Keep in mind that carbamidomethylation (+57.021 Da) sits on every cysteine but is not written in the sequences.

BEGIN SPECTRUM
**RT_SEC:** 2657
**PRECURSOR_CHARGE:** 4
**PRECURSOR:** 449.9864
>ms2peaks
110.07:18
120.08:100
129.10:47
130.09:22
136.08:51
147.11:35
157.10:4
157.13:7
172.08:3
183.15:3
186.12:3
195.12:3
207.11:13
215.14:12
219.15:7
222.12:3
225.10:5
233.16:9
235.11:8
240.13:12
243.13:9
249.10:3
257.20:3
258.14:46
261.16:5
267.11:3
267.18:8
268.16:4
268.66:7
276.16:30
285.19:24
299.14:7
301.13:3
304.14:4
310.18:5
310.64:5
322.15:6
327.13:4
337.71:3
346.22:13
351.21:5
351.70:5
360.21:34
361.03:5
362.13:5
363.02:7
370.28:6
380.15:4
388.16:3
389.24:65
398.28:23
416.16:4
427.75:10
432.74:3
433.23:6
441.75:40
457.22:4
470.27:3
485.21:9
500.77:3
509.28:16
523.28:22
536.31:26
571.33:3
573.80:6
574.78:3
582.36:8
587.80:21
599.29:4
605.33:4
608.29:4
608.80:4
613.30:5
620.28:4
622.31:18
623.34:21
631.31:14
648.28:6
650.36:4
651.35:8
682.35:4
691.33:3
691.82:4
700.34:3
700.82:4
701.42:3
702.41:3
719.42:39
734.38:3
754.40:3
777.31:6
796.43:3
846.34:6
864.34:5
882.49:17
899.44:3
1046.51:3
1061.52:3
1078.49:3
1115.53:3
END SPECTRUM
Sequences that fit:
#1 KGVLPSHYYESFLEK (near certain)
Chemical formula: C85H125N19O24
Precursor error: +1.1 ppm
Protein match: Signal-transducing adaptor protein 2 (STAP2, Q9UGK3)
Protein's organism: Homo sapiens
Precursor neutral mass: 1795.916 Da
Explained peaks: {"120.08": "Imm-F", "389.24": "y3", "136.08": "Imm-Y", "129.10": "y1-H2O", "258.14": "y2-H2O", "441.75": "b8(2+)", "719.42": "b7", "147.11": "y1", "360.21": "b7(2+)", "276.16": "y2", "536.31": "y4", "285.19": "b3", "398.28": "b4", "130.09": "y1-NH3", "523.28": "b9(2+)", "587.80": "b10(2+)", "623.34": "y5", "622.31": "b11-H2O(2+)", "110.07": "Imm-H", "882.49": "b8", "631.31": "b11(2+)", "207.11": "internal SF-CO", "215.14": "internal LE-CO", "485.21": "internal PSHY", "233.16": "internal FL-CO", "243.13": "internal LE", "582.36": "b6", "235.11": "internal SF", "267.18": "b3-H2O", "299.14": "internal YY-CO", "268.66": "y4(2+)", "322.15": "internal PSH", "648.28": "internal PSHYY", "370.28": "a4", "433.23": "b8-NH3(2+)", "261.16": "internal FL", "351.21": "b7-H2O(2+)", "351.70": "b7-NH3(2+)", "362.13": "internal YES-H2O", "225.10": "internal SH", "268.16": "b3-NH3", "599.29": "y9-H2O(2+)", "304.14": "internal PSH-H2O", "327.13": "internal YY", "380.15": "internal YES", "605.33": "y5-H2O", "691.82": "y11-NH3(2+)", "608.29": "y9(2+)", "157.10": "internal GV", "195.12": "y3(2+)", "301.13": "internal HY", "186.12": "b2", "388.16": "internal SHY", "257.20": "a3", "432.74": "b8-H2O(2+)", "734.38": "y6-H2O"}

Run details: The specimen is from Homo sapiens. The data were collected using HCD fragmentation.